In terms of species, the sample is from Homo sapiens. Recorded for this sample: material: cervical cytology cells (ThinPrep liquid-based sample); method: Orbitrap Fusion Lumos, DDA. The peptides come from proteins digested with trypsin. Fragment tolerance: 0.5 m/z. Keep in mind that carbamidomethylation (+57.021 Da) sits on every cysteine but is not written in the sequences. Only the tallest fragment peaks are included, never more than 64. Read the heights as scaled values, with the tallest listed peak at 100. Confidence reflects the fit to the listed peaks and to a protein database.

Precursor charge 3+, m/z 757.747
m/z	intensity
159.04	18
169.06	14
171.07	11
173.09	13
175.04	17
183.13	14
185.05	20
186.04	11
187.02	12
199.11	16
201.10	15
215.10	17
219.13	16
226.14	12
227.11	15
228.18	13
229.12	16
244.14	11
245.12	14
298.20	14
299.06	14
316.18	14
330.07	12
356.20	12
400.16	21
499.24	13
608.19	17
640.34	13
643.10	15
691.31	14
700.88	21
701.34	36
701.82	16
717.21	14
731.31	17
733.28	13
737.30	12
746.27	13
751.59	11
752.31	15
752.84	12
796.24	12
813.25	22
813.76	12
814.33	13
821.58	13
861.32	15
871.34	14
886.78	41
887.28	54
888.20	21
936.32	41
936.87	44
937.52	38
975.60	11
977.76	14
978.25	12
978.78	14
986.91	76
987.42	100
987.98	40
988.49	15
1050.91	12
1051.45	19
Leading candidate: GLKTVFDEAIRAVLCPQPTR - very likely
Modifications: only the fixed ones
Matched intensity: 29%
Backbone bonds with an ion: 8 of 19
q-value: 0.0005
Protein match: Ras-related C3 botulinum toxin substrate 2 (RAC2, P15153)
Residues: 164-183
Observed mass: 2270.219 Da
Order not shown by the fragments: G1-L2, D7-E8, A9-V13, L14-T19
Fragment ions:
159.04	18	none
169.06	14	none
171.07	11	b2
173.09	13	none
175.04	17	y1
183.13	14	none
185.05	20	none
186.04	11	none
187.02	12	none
199.11	16	none
201.10	15	none
215.10	17	none
219.13	16	none
226.14	12	none
227.11	15	none
228.18	13	none
229.12	16	none
244.14	11	none
245.12	14	none
298.20	14	none
299.06	14	b3
316.18	14	none
330.07	12	none
356.20	12	y3-NH3
400.16	21	b4 or y10 3+
499.24	13	b5
608.19	17	none
640.34	13	none
643.10	15	none
691.31	14	y12 2+
700.88	21	b13 2+
701.34	36	none
701.82	16	none
717.21	14	none
731.31	17	none
733.28	13	none
737.30	12	none
746.27	13	none
751.59	11	none
752.31	15	none
752.84	12	none
796.24	12	none
813.25	22	none
813.76	12	y14 2+
814.33	13	none
821.58	13	none
861.32	15	none
871.34	14	y7
886.78	41	none
887.28	54	y15 2+
888.20	21	none
936.32	41	none
936.87	44	y16 2+
937.52	38	none
975.60	11	none
977.76	14	none
978.25	12	none
978.78	14	none
986.91	76	none
987.42	100	y17 2+
987.98	40	none
988.49	15	none
1050.91	12	none
1051.45	19	y18 2+